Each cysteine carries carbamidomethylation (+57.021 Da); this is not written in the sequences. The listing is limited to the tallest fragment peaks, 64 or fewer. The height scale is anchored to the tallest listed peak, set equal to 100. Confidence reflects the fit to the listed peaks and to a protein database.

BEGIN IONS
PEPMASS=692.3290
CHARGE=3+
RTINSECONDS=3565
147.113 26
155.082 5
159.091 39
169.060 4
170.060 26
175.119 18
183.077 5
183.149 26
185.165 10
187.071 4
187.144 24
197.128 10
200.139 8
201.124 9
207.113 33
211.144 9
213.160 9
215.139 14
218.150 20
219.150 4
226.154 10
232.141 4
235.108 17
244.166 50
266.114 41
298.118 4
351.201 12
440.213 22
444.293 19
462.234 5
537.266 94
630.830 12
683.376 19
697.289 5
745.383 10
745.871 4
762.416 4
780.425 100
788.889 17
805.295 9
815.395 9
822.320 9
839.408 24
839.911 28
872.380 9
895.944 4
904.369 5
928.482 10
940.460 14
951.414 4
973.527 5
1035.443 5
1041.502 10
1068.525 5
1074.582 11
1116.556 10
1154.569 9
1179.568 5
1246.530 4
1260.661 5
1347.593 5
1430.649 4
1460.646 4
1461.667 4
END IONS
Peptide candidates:
#1 SFANNGCAVLTCPPLNDPK: 99%
Modifications: only the fixed ones
Calculated monoisotopic mass: 2073.9612 Da
Cleavages seen: 8 of 18
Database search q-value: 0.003
Source protein: Sushi, von Willebrand factor type A, EGF and pentraxin domain-containing protein 1 (DPMN_082738, A0A9D3Y9T2)
Organism: Dreissena polymorpha
Observed mass: 2073.965 Da
Order taken from the database: S1-F2, A3-A8, V9-L10, P14-D17
Interpreted peaks:
147.113: y1+
207.113: a2+
226.154: y2-H2O+
235.108: b2+
244.166: y2+
440.213: int PLND
537.266: int PPLND
683.376: y6+
762.416: y7-H2O+
780.425: y7+
805.295: b8-NH3+
822.320: b8+
904.369: b9-NH3+
940.460: y8+
1041.502: y9+

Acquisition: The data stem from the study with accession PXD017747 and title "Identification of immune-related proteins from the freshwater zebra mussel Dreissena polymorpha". The biological material was derived from Dreissena polymorpha. Enzymatic digestion was performed using trypsin. Spectrometer: Q Exactive HF.